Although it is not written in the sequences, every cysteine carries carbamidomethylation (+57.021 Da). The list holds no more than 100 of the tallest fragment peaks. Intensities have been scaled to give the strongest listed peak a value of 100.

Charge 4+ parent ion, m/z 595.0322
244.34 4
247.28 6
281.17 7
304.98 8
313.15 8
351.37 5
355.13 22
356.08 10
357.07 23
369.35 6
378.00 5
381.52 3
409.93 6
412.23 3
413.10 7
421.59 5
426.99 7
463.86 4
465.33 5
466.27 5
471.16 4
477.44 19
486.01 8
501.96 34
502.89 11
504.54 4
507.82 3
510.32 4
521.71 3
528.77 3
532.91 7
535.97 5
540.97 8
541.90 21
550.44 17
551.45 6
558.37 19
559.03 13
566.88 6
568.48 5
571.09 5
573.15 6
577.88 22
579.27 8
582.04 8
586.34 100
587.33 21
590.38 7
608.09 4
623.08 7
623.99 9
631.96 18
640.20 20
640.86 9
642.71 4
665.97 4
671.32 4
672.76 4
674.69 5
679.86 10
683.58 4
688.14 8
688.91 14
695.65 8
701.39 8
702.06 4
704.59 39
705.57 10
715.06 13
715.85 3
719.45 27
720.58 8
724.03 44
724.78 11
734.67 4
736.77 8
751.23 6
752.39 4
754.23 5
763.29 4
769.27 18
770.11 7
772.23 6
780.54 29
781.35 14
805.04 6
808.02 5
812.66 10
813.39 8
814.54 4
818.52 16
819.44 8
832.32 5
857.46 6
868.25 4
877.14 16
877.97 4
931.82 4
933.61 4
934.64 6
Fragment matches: y5 = 590.38, y6 = 719.45, y7 = 818.52, y9^2 = 501.96, y10^2 = 558.37, y11^2 = 640.20, y12^2 = 704.59, y13^2 = 769.27, y14^2 = 812.66, y15^2 = 877.14, b4 = 510.32, b5^2 = 313.15, b6 = 754.23, b9^2 = 550.44, b10^2 = 631.96, b12^2 = 724.03, b13^2 = 780.54, y6 13C = 720.58, y7 13C = 819.44
Sequence: KDHEDESEEYLALVEDAKEK
Assignment confidence: confident, 99%
Precursor mass error: +1.2 ppm | Cleavages seen: 12 of 19 | Protein: Foldase (B2M23_20315, A0AAC9W4V7) | Taxon: Eubacterium limosum

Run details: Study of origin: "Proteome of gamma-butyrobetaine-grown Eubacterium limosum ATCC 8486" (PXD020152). This sample is of Eubacterium limosum origin. Cleaved with trypsin. The peptides were measured on Orbitrap Fusion. Fragments were measured at unit resolution, so match them within 0.5 m/z.